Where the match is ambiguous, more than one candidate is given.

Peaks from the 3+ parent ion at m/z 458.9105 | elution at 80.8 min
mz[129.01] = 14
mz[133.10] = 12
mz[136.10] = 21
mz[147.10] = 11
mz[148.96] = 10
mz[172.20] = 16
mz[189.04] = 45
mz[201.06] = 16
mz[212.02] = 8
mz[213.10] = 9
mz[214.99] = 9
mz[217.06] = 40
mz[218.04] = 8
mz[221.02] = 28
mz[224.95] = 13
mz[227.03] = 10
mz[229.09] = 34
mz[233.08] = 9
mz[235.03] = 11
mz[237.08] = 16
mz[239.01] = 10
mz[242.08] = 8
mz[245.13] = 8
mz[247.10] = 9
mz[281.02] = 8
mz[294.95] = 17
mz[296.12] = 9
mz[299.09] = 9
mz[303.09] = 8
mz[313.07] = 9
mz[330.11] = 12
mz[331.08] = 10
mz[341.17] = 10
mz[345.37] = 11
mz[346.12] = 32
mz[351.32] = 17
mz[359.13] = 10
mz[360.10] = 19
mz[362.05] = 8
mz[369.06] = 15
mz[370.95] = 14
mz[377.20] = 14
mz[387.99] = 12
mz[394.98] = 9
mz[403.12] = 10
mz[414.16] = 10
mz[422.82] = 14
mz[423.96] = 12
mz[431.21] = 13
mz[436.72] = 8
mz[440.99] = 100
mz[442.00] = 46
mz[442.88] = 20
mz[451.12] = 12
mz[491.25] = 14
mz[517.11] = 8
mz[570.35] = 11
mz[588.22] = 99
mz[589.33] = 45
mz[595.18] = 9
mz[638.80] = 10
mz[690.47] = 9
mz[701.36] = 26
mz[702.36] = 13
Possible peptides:
1. VTAAAMAGNKSTPR - 0.55
Measured neutral mass: 1373.710 Da
Fragment matches: b2 (201.06), b5 (414.16), y5 (588.22), y5 isotope (589.33)

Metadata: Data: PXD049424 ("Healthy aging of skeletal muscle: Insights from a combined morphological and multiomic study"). This sample is of Homo sapiens origin. Label-free proteomic profiling of healthy human skeletal muscle biopsies from two groups, to describe molecular differences in muscle under physiological conditions. The proteomes of the two groups were compared as part of a combined morphological, transcriptomic and proteomic study. Proteins were cut into peptides with trypsin. The peptide ions were fragmented by HCD; the mass spectrometer was Orbitrap Fusion Lumos. Fragment masses are of low resolution, good to about 0.5 m/z.